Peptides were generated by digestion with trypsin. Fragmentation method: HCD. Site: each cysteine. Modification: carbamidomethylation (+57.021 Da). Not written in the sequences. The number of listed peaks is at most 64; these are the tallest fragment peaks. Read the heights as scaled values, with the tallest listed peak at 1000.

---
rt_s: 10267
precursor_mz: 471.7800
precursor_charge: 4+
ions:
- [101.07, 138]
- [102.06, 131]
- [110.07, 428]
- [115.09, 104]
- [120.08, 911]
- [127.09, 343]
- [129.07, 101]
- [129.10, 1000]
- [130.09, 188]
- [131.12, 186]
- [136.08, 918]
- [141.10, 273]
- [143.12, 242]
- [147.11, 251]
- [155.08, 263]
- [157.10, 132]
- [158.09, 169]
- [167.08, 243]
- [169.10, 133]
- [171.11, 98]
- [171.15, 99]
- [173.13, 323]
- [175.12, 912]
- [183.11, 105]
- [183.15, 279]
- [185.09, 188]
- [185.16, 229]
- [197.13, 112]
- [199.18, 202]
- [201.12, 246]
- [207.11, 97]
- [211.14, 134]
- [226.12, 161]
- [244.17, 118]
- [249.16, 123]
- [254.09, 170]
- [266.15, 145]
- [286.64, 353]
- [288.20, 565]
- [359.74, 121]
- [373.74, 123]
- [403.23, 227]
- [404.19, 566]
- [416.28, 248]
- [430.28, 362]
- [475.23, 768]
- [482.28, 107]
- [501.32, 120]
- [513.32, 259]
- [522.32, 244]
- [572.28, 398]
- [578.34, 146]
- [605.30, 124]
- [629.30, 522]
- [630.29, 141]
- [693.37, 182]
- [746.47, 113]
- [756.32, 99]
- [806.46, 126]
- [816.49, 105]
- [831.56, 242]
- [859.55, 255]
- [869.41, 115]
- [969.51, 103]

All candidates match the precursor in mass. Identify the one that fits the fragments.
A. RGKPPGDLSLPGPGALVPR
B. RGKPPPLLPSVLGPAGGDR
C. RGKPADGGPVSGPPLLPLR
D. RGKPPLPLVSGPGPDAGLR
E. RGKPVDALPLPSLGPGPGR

Best fit: B
Tally of matched b and y ions: 1 for A, 12 for B, 2 for C, 7 for D and 1 for E.

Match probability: 90%
Fragment annotation:
- y_1, 175.12
- y_5, 475.23
- y_4, 404.19
- y_7, 629.30
- y_6, 572.28
- b_8++, 430.28
- y_6++, 286.64
- b_16+++, 513.32
- b_8, 859.55
- b_10++, 522.32
- a_8, 831.56
- y_1-NH3, 158.09
- internal GPA, 226.12
- b_7++, 373.74
- b_7, 746.47